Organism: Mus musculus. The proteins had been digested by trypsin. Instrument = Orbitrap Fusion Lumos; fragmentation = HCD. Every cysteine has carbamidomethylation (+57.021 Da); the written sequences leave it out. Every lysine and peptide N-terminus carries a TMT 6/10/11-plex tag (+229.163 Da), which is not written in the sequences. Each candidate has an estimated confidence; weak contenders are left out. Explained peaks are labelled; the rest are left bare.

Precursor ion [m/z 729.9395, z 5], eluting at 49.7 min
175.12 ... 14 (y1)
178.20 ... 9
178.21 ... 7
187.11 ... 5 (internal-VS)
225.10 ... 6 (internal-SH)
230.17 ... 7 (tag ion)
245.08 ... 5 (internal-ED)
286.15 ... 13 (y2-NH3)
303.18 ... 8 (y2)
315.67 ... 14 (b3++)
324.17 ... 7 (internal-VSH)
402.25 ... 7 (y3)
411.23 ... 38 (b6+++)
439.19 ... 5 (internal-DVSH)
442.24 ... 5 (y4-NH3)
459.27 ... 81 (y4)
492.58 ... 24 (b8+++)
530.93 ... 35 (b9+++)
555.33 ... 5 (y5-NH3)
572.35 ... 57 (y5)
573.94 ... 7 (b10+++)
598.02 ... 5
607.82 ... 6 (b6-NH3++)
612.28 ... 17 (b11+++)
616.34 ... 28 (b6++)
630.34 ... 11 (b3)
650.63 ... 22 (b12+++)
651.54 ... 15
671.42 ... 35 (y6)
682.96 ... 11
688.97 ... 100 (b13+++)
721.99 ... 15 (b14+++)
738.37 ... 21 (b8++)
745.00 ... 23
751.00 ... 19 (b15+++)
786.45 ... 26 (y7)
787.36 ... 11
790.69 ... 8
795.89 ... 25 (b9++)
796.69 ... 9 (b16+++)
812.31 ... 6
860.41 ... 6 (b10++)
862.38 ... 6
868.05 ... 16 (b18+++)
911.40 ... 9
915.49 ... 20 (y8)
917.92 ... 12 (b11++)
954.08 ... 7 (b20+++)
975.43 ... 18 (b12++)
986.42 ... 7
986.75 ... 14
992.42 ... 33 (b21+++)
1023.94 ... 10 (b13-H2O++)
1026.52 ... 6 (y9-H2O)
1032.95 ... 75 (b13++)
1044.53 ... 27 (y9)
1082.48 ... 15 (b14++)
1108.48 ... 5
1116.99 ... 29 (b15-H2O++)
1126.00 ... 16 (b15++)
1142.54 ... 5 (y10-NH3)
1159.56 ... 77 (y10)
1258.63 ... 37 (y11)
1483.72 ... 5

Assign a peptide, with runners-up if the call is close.
REDKEDEDDEDDDVSHVDEEDVLGVQR (firm)